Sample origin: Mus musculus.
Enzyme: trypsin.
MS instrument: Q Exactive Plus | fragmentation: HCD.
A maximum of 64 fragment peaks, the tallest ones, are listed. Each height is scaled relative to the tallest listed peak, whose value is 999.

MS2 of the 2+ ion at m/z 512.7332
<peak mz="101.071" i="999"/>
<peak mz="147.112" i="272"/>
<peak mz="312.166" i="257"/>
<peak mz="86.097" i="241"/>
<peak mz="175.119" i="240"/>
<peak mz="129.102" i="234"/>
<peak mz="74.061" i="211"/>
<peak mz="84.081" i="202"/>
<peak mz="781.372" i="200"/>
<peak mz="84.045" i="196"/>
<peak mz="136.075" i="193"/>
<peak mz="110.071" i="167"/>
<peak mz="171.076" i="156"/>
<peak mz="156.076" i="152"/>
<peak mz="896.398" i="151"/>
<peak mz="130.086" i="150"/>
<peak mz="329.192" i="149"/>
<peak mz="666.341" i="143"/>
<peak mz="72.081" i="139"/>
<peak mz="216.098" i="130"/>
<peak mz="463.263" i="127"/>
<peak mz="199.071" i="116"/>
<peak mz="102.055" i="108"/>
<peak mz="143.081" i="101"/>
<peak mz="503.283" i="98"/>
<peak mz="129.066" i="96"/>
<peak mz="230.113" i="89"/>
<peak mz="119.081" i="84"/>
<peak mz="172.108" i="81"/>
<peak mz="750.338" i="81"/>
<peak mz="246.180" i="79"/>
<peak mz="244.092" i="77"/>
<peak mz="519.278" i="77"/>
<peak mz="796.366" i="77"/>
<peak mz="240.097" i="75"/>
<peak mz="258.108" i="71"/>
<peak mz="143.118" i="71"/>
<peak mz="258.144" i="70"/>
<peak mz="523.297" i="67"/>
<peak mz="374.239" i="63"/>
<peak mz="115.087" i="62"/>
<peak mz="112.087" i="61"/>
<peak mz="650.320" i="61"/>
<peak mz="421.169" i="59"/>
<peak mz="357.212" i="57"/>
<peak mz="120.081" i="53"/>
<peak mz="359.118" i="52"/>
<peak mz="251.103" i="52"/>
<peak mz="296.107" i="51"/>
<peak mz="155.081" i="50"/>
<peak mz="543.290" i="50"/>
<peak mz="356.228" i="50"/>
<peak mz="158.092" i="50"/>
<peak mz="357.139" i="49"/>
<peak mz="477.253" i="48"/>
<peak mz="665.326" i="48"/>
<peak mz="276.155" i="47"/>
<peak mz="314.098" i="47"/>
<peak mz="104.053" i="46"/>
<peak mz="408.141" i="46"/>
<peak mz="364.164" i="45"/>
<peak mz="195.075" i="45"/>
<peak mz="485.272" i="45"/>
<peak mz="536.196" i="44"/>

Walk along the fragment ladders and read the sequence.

Precursor m/z 512.7332, charge 2+, neutral mass 1023.452 Da.

y ladder as read from the C-terminus, with water plus a proton (19.018) as the base:
y1 147.112: +128.094 = K
y2 246.180: +99.068 = V
y3 374.239: +128.059 = Q
y4 503.283: +129.044 = E
y5 666.341: +163.058 = Y
y6 781.372: +115.031 = D
y7 896.398: +115.026 = D
Remaining mass between the last y ion and MH+: 128.06 = A with the terminal +57.02

b series from the N-terminal end, starting value H+ (1.007):
b1 129.066: +128.059 = A with the terminal +57.02
b2 244.092: +115.026 = D
b3 359.118: +115.026 = D

This spectrum was matched to [+57.0215]-ADDYEQVK, which has a computed mass of 1023.451 Da.

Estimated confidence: 0.90
Fragment assignments: a1 at 101.07, y1 at 147.11, y1-H2O at 129.10, immonium K-NH3 at 84.08, y6 at 781.37, immonium E-H2O at 84.05, immonium Y at 136.08, y7 at 896.40, y1-NH3 at 130.09, y5 at 666.34, immonium V at 72.08, a2 at 216.10, immonium E at 102.06, y4 at 503.28, b1 at 129.07, y2 at 246.18, b2 at 244.09, y3 at 374.24, int(YEQ) at 421.17, y3-NH3 at 357.21, b3 at 359.12, y3-H2O at 356.23, int(DYE) at 408.14, y4-H2O at 485.27, int(DYEQ) at 536.20